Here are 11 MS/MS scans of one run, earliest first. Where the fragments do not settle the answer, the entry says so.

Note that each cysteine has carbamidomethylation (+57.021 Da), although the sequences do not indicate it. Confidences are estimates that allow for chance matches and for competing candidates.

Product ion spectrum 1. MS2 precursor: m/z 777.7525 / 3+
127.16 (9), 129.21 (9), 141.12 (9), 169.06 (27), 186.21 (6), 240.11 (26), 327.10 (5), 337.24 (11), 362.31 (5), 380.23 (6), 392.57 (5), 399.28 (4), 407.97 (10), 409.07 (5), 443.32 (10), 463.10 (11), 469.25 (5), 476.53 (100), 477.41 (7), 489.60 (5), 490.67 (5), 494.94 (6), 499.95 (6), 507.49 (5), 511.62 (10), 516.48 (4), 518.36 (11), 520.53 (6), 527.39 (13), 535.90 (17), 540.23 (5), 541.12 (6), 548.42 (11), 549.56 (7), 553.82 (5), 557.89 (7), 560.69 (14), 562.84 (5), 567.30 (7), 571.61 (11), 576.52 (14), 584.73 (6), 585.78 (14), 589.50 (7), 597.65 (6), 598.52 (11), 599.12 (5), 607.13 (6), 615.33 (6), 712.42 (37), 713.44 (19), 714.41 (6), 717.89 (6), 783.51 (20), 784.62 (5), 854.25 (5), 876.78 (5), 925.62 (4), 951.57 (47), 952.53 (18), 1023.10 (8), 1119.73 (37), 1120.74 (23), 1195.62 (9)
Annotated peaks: 129.21 -> y1-H2O, 476.53 -> y11^2, 507.49 -> b9^2, 527.39 -> y6-NH3, 535.90 -> b10^2, 560.69 -> y13^2, 571.61 -> b11^2, 607.13 -> b12^2, 615.33 -> y7, 712.42 -> y8, 713.44 -> y8 M+1, 783.51 -> y9, 784.62 -> y9 M+1, 925.62 -> b8-NH3, 951.57 -> y11, 952.53 -> y11 M+1, 1119.73 -> y13, 1120.74 -> y13 M+1, 1195.62 -> b12-NH3
Peptide candidates:
1) K[Carbamyl]KLEQQGSAGAAPAPAAPAASAAPK - 0.10
2) [Carbamyl]-KKLEQQGSAGAAPAPAAPAASAAPK - 0.05
3) KK[Carbamyl]LEQQGSAGAAPAPAAPAASAAPK - 0.05
These differ only in where the modification sits.

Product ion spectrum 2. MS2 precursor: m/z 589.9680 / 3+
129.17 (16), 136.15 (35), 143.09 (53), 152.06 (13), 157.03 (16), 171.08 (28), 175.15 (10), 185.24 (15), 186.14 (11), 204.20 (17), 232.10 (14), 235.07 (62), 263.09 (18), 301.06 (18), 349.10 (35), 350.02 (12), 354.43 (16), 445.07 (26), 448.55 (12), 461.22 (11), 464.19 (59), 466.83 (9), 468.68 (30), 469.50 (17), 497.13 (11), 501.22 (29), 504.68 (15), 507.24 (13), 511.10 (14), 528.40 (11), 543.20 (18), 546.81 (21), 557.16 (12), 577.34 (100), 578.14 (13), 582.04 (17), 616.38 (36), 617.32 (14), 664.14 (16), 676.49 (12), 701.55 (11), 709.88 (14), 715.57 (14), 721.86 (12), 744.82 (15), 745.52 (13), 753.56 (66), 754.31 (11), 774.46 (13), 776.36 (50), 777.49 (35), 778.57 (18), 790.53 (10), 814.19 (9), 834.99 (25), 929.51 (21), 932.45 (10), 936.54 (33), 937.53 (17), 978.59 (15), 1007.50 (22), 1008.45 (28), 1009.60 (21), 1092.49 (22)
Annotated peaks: 136.15 -> imm(Y), 157.03 -> y1-H2O, 175.15 -> y1, 235.07 -> a2, 263.09 -> b2, 349.10 -> y3, 350.02 -> y3 M+1, 464.19 -> y4, 507.24 -> a5, 546.81 -> b11^2, 577.34 -> y5, 578.14 -> y5 M+1, 616.38 -> b6-H2O, 709.88 -> y14^2, 753.56 -> y15^2, 834.99 -> y16^2, 978.59 -> b10, 1092.49 -> b11
Peptide candidates:
1) VYSGKVESGANVIN[Deamidated]SSR - 0.99
PTMs: deamidation on N14
Molecular formula: C74H122N22O28
Intensity explained: 41%

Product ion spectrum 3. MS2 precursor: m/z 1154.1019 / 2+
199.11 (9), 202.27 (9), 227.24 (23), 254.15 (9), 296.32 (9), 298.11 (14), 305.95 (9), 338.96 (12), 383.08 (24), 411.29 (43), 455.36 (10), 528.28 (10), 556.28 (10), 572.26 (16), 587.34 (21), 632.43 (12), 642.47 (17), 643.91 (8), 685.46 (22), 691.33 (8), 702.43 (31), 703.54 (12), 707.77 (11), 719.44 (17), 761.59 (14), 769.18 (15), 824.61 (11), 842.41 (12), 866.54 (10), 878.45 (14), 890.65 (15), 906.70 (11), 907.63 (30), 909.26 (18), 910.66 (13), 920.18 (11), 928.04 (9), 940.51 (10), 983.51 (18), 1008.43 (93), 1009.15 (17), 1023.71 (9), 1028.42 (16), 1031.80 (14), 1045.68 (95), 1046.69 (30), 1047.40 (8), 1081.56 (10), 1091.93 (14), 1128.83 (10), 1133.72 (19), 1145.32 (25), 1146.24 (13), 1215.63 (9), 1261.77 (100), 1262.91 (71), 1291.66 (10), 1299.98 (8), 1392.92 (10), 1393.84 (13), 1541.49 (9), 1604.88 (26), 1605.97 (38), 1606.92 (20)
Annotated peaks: 572.26 -> b5-NH3, 587.34 -> y6-NH3, 685.46 -> b6-NH3, 702.43 -> b6, 703.54 -> b6 M+1, 1008.43 -> y9 or y19^2, 1291.66 -> y12, 1392.92 -> y13, 1604.88 -> y15
Peptide candidates:
1) YKPEAIPDTPADKLYSEGLAK at M+1 - 0.30
2) ESVATSQGFVREIDTEIAARK - 0.05
3) M[Oxidation]TASRQTSAVIVGASGGIGGALMR - 0.05
The evidence is split between these peptides.

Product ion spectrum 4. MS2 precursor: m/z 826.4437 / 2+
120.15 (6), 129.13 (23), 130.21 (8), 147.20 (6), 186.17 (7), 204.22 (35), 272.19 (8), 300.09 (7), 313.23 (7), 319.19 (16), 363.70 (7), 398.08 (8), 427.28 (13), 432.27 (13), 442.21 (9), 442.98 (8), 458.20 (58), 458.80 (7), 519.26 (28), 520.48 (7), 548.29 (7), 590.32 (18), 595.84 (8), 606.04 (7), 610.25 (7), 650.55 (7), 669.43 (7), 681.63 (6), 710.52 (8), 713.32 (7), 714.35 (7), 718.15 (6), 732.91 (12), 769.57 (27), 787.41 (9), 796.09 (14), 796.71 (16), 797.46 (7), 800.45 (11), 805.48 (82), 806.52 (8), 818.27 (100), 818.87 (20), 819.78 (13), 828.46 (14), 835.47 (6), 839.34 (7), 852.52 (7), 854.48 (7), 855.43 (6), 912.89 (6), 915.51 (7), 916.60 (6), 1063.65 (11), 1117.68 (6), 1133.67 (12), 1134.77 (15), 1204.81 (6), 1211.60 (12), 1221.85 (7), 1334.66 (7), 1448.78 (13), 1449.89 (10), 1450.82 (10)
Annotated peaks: 129.13 -> a1 or y1-H2O, 147.20 -> y1, 186.17 -> y2-H2O, 204.22 -> y2, 313.23 -> b2, 319.19 -> y3, 432.27 -> y4, 442.21 -> b3, 519.26 -> y5, 548.29 -> y12-H2O^2, 590.32 -> y6, 606.04 -> y13^2, 610.25 -> b5, 800.45 -> y8, 818.27 -> p-NH3^2, 835.47 -> b8-NH3, 852.52 -> b8, 1133.67 -> b11, 1448.78 -> b14, 1449.89 -> b14 M+1
Peptide candidates:
1) [Carbamyl]-LREPAGQGPIASIDGK - 0.65

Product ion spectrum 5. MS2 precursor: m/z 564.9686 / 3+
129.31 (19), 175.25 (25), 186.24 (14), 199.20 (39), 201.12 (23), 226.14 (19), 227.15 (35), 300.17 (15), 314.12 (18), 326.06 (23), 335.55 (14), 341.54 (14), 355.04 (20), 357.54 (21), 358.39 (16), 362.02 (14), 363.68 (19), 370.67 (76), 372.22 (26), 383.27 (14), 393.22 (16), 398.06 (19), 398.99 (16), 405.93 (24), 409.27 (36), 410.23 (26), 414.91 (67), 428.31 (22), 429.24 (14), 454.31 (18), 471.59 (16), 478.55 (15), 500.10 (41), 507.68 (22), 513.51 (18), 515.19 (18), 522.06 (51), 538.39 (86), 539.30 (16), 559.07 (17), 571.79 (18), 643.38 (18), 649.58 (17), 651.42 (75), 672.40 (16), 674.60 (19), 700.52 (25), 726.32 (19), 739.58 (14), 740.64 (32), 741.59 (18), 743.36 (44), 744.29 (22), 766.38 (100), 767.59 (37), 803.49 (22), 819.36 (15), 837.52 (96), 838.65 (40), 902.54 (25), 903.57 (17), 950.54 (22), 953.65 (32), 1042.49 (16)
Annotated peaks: 175.25 -> y1, 201.12 -> a2, 372.22 -> b7^2, 409.27 -> y3, 522.06 -> b10^2, 538.39 -> y4, 539.30 -> y4 M+1, 559.07 -> p-H2O^3, 651.42 -> y5, 672.40 -> b6, 743.36 -> b7, 744.29 -> b7 M+1, 766.38 -> y6, 837.52 -> y7, 838.65 -> y7 M+1, 950.54 -> y8, 1042.49 -> b10
Peptide candidates:
1) [Carbamyl]-GKKVDTALADLEFSR - 0.40
2) GKK[Carbamyl]VDTALADLEFSR - 0.15
These differ only in where the modification sits.

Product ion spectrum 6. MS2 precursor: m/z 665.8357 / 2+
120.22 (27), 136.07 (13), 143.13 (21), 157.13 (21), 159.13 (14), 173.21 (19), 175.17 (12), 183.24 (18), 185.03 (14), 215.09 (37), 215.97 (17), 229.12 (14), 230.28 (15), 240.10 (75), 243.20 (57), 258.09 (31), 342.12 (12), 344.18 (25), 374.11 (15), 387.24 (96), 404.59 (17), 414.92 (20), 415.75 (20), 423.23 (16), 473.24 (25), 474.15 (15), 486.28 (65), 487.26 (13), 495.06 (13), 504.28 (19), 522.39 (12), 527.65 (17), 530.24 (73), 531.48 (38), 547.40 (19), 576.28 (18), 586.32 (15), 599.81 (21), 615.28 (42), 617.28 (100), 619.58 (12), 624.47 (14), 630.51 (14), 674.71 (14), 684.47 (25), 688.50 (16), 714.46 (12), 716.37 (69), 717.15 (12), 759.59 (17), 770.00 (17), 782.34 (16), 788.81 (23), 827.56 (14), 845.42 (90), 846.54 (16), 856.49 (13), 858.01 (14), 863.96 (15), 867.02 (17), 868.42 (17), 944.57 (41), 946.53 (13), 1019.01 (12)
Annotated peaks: 157.13 -> y1-H2O, 175.17 -> y1, 215.09 -> y2-NH3, 240.10 -> b2-H2O, 258.09 -> b2, 387.24 -> b3, 423.23 -> y9^2, 473.24 -> y5, 486.28 -> b4, 487.26 -> b4 M+1, 530.24 -> y6, 615.28 -> b5, 617.28 -> y7, 714.46 -> b6, 716.37 -> y8, 845.42 -> y9, 846.54 -> y9 M+1, 944.57 -> y10
Peptide candidates:
1) [Carbamyl]-TLEVEVSGPGSGR - 0.90
PTMs: carbamylation on the N-terminus
Molecular formula: C54H91N17O22
Intensity explained: 50%

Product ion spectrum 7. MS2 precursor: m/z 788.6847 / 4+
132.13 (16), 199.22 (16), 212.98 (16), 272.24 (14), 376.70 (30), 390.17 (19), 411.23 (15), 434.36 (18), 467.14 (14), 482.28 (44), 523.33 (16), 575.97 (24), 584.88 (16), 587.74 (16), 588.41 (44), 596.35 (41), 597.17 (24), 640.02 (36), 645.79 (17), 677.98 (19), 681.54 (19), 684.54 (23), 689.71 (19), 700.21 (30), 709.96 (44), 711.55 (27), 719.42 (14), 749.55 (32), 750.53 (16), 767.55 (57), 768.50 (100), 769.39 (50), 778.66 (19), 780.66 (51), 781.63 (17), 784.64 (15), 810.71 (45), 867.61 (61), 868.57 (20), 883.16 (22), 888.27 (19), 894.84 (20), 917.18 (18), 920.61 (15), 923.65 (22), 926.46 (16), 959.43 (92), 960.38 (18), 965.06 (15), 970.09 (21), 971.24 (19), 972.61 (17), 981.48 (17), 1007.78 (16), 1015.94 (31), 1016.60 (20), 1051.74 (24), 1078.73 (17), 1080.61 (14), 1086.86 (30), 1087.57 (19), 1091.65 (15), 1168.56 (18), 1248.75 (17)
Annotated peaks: 272.24 -> y2, 434.36 -> y8^2, 482.28 -> y4, 584.88 -> b12^2, 596.35 -> y5, 640.02 -> b19^3, 711.55 -> y6, 768.50 -> y7, 769.39 -> y7 M+1, 784.64 -> p-H2O^4, 867.61 -> y8, 868.57 -> y8 M+1, 894.84 -> b18^2, 959.43 -> b19^2, 1015.94 -> b20^2, 1051.74 -> y10, 1086.86 -> b22^2, 1168.56 -> b12 or y22-H2O^2, 1248.75 -> b13-NH3
Peptide candidates:
1) AASGTKPN[Deamidated]ALQQPLKPSPELAAIVGDNPLPR - 0.45
2) AASGTKPNALQQ[Deamidated]PLKPSPELAAIVGDNPLPR - 0.25
3) AASGTKPNALQ[Deamidated]QPLKPSPELAAIVGDNPLPR - 0.25
These differ only in where the modification sits.

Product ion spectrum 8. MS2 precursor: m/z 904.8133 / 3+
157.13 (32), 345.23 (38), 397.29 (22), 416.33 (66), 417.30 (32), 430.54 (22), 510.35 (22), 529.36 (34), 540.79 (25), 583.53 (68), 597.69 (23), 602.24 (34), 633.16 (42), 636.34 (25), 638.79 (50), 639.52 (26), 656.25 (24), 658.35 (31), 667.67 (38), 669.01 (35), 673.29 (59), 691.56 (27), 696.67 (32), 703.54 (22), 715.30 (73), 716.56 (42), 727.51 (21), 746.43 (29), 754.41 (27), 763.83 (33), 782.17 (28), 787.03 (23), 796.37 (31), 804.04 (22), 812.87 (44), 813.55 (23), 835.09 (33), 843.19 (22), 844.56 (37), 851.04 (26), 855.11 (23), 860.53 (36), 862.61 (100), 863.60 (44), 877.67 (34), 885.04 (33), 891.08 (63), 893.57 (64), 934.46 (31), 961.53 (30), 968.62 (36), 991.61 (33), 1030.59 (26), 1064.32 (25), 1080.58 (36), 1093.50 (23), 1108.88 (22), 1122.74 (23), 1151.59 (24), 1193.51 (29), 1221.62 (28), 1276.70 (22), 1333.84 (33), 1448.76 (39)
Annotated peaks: 157.13 -> b2, 345.23 -> y3, 416.33 -> y4, 529.36 -> y5, 540.79 -> b10^2, 597.69 -> b11^2, 633.16 -> b12^2, 636.34 -> b6-NH3, 658.35 -> y6, 667.67 -> y13^2, 715.30 -> y7, 862.61 -> y8, 863.60 -> y8 M+1, 991.61 -> y9, 1030.59 -> y20^2, 1080.58 -> b10, 1276.70 -> y12, 1448.76 -> y14
Peptide candidates:
1) VGEPVK[Carbamyl]KGEIIADGPSTEFGELALGR - 0.65
2) [Carbamyl]-VGEPVKKGEIIADGPSTEFGELALGR - 0.10
3) VGEPVKK[Carbamyl]GEIIADGPSTEFGELALGR - 0.10
These differ only in where the modification sits.

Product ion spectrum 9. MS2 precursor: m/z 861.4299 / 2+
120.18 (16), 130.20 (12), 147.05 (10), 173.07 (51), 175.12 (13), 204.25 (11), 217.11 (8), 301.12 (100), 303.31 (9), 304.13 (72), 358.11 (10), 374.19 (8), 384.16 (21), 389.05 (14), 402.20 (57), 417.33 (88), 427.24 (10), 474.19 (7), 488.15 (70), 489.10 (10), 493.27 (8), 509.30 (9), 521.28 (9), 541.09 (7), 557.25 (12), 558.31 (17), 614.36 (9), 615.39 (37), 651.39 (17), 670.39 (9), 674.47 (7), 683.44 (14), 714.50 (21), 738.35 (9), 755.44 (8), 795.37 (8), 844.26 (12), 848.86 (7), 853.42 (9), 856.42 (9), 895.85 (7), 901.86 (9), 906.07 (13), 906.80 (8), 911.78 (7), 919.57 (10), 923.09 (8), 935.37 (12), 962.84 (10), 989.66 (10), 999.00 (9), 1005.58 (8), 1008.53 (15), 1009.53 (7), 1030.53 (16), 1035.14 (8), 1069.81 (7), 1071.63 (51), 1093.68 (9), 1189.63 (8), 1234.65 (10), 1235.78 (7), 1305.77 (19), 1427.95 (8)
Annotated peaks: 130.20 -> y1-NH3, 147.05 -> y1, 173.07 -> b1, 204.25 -> y2, 301.12 -> y3, 304.13 -> b2, 358.11 -> y8^2, 389.05 -> a3, 402.20 -> y4, 417.33 -> b3, 488.15 -> b4, 489.10 -> b4 M+1, 558.31 -> y6, 615.39 -> y7, 651.39 -> b5, 714.50 -> y8, 795.37 -> b7, 1008.53 -> b9, 1009.53 -> b9 M+1, 1071.63 -> y12, 1234.65 -> y13, 1235.78 -> y13 M+1, 1305.77 -> y14
Peptide candidates:
1) [Carbamyl]-EMIAYGSNVVGGVTPGK - 0.90
PTMs: carbamylation on the N-terminus
Molecular formula: C74H120N20O25S
Intensity explained: 64%

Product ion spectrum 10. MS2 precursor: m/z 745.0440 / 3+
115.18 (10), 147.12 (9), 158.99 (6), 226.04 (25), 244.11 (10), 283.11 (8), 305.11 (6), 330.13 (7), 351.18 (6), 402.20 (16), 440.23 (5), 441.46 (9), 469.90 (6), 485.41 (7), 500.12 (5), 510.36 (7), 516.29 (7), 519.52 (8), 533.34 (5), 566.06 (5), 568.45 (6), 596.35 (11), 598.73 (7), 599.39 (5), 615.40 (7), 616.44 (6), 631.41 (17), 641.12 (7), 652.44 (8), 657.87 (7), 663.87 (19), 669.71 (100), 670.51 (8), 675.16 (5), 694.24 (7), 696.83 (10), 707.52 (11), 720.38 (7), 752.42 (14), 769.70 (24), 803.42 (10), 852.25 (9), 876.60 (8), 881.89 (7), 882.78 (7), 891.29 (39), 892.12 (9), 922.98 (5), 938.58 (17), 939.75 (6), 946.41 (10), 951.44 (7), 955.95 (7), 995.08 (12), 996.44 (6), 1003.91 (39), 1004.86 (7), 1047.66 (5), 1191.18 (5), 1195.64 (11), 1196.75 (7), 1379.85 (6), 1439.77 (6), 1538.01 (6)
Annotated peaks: 115.18 -> b1, 147.12 -> y1, 158.99 -> imm(W), 305.11 -> y3, 402.20 -> y4, 469.90 -> y8^2, 510.36 -> b5, 516.29 -> y5, 519.52 -> y9^2, 615.40 -> y6, 669.71 -> y18^3, 752.42 -> y7, 769.70 -> y14^2, 891.29 -> y16^2, 938.58 -> y8, 939.75 -> y8 M+1, 946.41 -> y17-NH3^2 or y17-H2O^2, 955.95 -> b17-H2O^2, 1003.91 -> y18^2, 1195.64 -> y11, 1196.75 -> y11 M+1
Peptide candidates:
1) [Carbamyl]-ALPQGWVNEGTVWHVNPTGK - 0.85
PTMs: carbamylation on the N-terminus
Molecular formula: C101H149N29O29
Intensity explained: 50%

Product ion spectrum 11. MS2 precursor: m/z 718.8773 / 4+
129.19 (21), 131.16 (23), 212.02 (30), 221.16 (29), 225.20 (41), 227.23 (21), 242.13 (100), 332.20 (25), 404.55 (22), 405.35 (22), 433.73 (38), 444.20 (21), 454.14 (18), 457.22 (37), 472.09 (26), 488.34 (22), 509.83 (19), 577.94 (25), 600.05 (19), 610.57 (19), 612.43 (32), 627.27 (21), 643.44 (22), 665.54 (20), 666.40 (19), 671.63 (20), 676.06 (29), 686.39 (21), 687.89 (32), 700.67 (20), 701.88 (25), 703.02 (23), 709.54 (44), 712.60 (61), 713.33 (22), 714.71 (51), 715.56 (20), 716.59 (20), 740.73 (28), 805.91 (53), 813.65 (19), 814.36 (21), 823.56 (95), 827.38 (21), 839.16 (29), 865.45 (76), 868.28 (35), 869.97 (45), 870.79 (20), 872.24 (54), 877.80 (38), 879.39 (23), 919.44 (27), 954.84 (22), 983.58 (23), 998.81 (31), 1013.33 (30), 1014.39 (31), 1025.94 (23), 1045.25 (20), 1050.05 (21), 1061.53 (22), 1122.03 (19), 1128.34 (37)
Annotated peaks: 242.13 -> b2, 405.35 -> b3, 643.44 -> y5, 712.60 -> y12^2, 805.91 -> y14^2, 813.65 -> y7, 869.97 -> y15^2, 877.80 -> y23^3, 919.44 -> y16^2, 998.81 -> y18^2, 1128.34 -> y20^2
Peptide candidates:
1) LQYPDMQSAVEADLKQLQVAFALHR at M+1 - 0.99
PTMs: none
Molecular formula: C128H203N35O38S
Intensity explained: 23%

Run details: The sample under study is from Methylorubrum extorquens PA1. Sample conditions: strain: PA1; material: bacterial cells. The enzyme used for digestion was trypsin. Fragmentation by HCD; spectra measured on Orbitrap Fusion. The fragment scans are low resolution (about ±0.5 m/z).